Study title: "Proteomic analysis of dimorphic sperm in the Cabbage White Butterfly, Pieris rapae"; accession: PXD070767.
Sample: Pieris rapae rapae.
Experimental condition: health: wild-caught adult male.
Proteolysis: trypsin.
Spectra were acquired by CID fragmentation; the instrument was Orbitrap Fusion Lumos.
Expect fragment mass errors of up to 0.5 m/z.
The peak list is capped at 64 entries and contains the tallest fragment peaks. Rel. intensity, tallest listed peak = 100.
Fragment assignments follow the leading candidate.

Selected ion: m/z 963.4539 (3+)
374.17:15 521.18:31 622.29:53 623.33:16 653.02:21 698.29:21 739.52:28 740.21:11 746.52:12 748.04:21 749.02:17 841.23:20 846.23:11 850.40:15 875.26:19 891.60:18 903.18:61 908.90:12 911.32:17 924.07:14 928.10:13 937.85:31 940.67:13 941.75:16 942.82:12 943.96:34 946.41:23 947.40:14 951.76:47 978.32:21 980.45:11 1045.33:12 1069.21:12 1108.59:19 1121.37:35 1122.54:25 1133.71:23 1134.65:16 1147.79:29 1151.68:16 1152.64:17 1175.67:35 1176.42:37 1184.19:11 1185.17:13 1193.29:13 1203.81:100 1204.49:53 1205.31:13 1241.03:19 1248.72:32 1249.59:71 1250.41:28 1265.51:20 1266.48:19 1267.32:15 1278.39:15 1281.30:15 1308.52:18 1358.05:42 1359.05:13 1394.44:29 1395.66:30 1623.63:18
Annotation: 374.17 y3, 521.18 y4, 622.29 y5, 850.40 y7, 978.32 y8, 1265.51 y11, 1121.37 b10, 1281.30 b11, 1394.44 b12, 1623.63 b14, 841.23 b15^2, 891.60 b16^2, 1358.05 b24^2, 1175.67 b21-H2O^2, 748.04 y13^2 or b13^2, 623.33 y5 isotope, 1122.54 b10 isotope, 1266.48 y11 isotope
Assignment: IPQGGYDLNYC(+57.02)ITQGTEQDLTFQAR
How sure: 0.90
Modified residues: carbamidomethylation on C11; Precursor error: -1.7 ppm; Intensity explained: 29%; Bond coverage: 12 of 24; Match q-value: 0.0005; Precursor neutral mass: 2887.340 Da